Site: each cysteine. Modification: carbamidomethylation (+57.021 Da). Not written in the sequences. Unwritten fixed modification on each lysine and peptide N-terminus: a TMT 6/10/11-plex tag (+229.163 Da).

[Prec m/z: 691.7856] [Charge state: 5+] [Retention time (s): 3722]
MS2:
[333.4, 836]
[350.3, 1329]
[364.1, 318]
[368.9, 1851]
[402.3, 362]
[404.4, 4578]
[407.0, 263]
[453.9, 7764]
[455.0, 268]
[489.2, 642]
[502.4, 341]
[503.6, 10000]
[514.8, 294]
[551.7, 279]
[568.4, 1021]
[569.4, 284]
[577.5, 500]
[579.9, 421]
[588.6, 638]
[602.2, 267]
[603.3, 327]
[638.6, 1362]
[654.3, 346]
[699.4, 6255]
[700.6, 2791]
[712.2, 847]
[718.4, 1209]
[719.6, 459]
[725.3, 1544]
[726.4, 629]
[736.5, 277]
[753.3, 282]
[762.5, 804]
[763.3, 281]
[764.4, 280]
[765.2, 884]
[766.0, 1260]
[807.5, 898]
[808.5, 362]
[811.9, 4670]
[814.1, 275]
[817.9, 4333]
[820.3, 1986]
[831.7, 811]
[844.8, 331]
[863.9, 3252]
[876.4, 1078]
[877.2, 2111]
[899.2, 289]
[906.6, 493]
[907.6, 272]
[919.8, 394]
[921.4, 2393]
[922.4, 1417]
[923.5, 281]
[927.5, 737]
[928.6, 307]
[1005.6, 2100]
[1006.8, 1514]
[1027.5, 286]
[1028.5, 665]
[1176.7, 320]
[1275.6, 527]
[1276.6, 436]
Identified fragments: 402.3 -> y3, 489.2 -> y4, 699.4 -> y6, 350.3 -> y6(2+), 927.5 -> y8, 1028.5 -> y9, 514.8 -> y9(2+), 863.9 -> y16(2+), 899.2 -> y17(2+), 568.4 -> b4, 333.4 -> b5(2+), 736.5 -> b6, 368.9 -> b6(2+), 807.5 -> b7, 404.4 -> b7(2+), 906.6 -> b8, 453.9 -> b8(2+), 1005.6 -> b9, 503.6 -> b9(2+), 718.4 -> b6-H2O, 569.4 -> b4 iso1, 808.5 -> b7 iso1, 907.6 -> b8 iso1, 928.6 -> y8 iso1, 1006.8 -> b9 iso1
Call: VAPAPAAVVPPTGPGM[Oxidation]APVPTGVFTDIPISNIR, probability 98%
Mods: oxidation on M16
Formula: C155[13C]4H257N38[15N]O44S
Cleavages seen: 13 of 32
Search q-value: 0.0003
Source protein: Dihydrolipoyllysine-residue acetyltransferase component of pyruvate dehydrogenase complex, mitochondrial (DLAT, P10515)
Protein's organism: Homo sapiens

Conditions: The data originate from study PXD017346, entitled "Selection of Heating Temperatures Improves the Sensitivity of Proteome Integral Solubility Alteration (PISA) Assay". The material is from Homo sapiens. Lysates reduced (TCEP), alkylated (iodoacetamide), SP3 on-bead Lys-C/trypsin digestion, TMT labelling, pooling, high-pH reversed-phase fractionation into 24 fractions; LC-MS/MS with FAIMS on Orbitrap Fusion. Proteins were subjected to digestion with trypsin. Acquisition: CID on Orbitrap Fusion. Fragment tolerance: 0.5 m/z.